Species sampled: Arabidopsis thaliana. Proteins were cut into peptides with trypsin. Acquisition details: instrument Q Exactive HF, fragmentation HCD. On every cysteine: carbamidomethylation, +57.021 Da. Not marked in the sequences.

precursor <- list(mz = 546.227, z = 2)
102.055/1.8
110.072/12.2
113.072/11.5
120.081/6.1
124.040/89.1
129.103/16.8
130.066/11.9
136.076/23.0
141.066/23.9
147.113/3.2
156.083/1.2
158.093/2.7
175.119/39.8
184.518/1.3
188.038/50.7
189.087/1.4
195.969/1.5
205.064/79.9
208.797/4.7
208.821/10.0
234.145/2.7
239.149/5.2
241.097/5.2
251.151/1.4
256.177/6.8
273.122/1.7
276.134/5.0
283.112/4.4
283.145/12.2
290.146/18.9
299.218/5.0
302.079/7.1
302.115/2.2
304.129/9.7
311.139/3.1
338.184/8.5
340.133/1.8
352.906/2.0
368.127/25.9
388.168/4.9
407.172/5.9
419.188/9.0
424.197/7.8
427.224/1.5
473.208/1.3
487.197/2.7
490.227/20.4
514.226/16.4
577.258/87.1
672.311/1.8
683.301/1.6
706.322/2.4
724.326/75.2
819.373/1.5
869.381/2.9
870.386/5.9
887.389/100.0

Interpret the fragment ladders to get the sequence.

Precursor: m/z 546.227; charge: 2+; neutral mass: 1090.439 Da.

y ladder, read from the C-terminal end, beginning with water plus a proton (19.018):
y1 175.119: +156.101 = R
y2 290.146: +115.027 = D
y3 419.188: +129.042 = E
y4 490.227: +71.039 = A
y5 577.258: +87.031 = S
y6 724.326: +147.068 = F
y7 887.389: +163.063 = Y
Whole peptide (MH+) minus the last y ion: 204.06 = a gap, perhaps G + M(+15.99)

Start at 1.007 (a proton) and follow the b series from the N-terminus:
b2 205.064: +204.057 = a gap, perhaps G + M(+15.99)
b3 368.127: +163.063 = Y

Result: <204.057>YFSAEDR, incomplete where a mass is shown.

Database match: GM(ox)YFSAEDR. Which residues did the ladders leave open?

GM(ox) weighs 204.057, for the gap of 204.057.
Its calculated mass is 1090.439 Da, and the precursor gives 1090.439.

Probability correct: 99%
Fragment matches:
- 102.055: imm. E
- 120.081: imm. F
- 136.076: imm. Y
- 141.066: b2-CH4SO
- 158.093: y1-NH3
- 175.119: y1
- 205.064: b2
- 273.122: y2-NH3
- 283.145: internal-YF-CO
- 290.146: y2
- 304.129: b3-CH4SO
- 311.139: internal-YF
- 340.133: a3
- 368.127: b3
- 419.188: y3
- 490.227: y4
- 514.226: p-CH4SO++
- 577.258: y5
- 706.322: y6-H2O
- 724.326: y6
- 869.381: y7-H2O
- 887.389: y7